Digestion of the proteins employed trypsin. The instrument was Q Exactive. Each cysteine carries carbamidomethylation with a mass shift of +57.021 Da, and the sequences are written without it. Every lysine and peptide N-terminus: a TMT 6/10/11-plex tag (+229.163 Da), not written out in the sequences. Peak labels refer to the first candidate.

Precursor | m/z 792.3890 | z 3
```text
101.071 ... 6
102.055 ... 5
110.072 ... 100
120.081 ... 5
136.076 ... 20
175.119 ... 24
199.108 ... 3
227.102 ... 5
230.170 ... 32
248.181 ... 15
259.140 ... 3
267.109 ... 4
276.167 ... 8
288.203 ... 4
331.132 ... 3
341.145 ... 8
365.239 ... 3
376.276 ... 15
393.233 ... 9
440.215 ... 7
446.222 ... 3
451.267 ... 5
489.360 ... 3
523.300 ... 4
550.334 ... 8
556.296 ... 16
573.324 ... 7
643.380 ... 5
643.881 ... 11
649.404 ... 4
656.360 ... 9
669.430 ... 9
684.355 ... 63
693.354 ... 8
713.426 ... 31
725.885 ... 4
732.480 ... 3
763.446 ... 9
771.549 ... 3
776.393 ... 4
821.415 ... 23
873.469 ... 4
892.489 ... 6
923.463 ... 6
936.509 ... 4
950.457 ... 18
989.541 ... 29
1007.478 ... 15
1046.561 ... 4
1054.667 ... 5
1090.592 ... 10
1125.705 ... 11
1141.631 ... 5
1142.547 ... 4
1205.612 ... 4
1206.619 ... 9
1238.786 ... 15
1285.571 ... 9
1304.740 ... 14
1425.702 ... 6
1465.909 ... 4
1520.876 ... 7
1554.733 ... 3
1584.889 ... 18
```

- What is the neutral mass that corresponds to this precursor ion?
  By the relation M = (m/z − 1.00728) × 3, M is 2374.145 Da.

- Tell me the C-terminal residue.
  Arginine (R).

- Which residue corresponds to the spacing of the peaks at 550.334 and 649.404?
  gap=99.070; residue=valine (V); residue mass=99.068

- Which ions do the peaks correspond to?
  175.12 (y1 +R), 288.20 (y2 +I), 451.27 (y3 +Y), 550.33 (y4 +V), 649.40 (y5 +V), 763.45 (y6 +N), 892.49 (y7 +E), 989.54 (y8 +P), 1090.59 (y9 +T), 1205.61 (y10 +D), 1425.70 (y12 +GY), 1554.73 (y13 +E), 393.23 (b1 +Y), 556.30 (b2 +Y), 684.36 (b3 +Q), 821.42 (b4 +H), 950.46 (b5 +E), 1007.48 (b6 +G), 1285.57 (b8 +YD), 365.24 (a1), 656.36 (a3), 199.11 (internal TP), 227.10 (internal PE), 267.11 (internal HE), 341.15 (internal PEN), 440.22 (internal PENV), 101.07 (immonium Q), 102.06 (immonium E), 110.07 (immonium H), 136.08 (immonium Y), 230.17 (cleaved tag)

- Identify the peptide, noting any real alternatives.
  YYQHEGYDTPENVVYIR
Match probability: 99%